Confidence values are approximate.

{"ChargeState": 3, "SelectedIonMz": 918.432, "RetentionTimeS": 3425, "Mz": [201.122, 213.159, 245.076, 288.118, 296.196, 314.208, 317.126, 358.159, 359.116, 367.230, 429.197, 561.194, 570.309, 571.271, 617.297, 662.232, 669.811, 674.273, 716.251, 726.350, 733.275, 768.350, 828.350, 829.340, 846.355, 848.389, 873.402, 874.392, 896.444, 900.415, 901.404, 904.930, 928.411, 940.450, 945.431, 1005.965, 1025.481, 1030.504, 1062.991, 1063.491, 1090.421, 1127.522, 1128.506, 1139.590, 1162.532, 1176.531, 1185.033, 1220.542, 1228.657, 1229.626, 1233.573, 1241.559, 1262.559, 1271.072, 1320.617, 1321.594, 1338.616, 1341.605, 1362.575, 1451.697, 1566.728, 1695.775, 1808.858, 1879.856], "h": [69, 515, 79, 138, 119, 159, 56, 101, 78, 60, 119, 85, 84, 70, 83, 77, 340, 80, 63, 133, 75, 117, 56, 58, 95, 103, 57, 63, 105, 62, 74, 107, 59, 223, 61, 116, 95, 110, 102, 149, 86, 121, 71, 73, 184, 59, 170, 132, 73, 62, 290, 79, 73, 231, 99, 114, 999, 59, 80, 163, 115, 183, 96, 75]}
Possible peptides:
1. LVTADENMAIEDIPSEEKGKENYAS | 0.99
Molecular formula: C116H185N29O46S
Monoisotopic mass: 2752.2749 Da
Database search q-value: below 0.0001
Observed mass: 2752.274 Da
Stretches of unproven order: S15-E16, G19-S25
Peaks accounted for:
- 1338.616: y12
- 213.159: b2
- 669.811: y12++
- 1271.072: y23++
- 940.450: y17++
- 1695.775: y15
- 1185.033: y21++
- 1451.697: y13
- 314.208: b3
- 1063.491: y19++ isotope
- 288.118: internal TAD
- 726.350: y13++
- 1220.542: y22++
- 1127.522: y20++
- 429.197: internal AIED
- 296.196: b3-H2O
- 768.350: y7
- 1005.965: y18++
- 1566.728: y14
- 1321.594: y12-NH3
- 904.930: y16++
- 896.444: y8
- 848.389: y15++
- 1062.991: y19++
- 358.159: internal IED
- 1320.617: y24++
- 1808.858: y16
- 1025.481: y9
- 245.076: internal DE
- 1241.559: y11
- 1262.559: y23-NH3++
- 571.271: internal PSEEK
- 201.122: internal VT
- 874.392: b8
- 945.431: b9
- 367.230: b4-H2O
- 928.411: b9-NH3
- 317.126: internal NMA

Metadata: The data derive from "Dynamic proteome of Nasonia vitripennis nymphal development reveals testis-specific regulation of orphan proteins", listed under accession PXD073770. The sample was taken from Nasonia vitripennis. Enzyme: trypsin. Acquisition instrument: Q Exactive HF.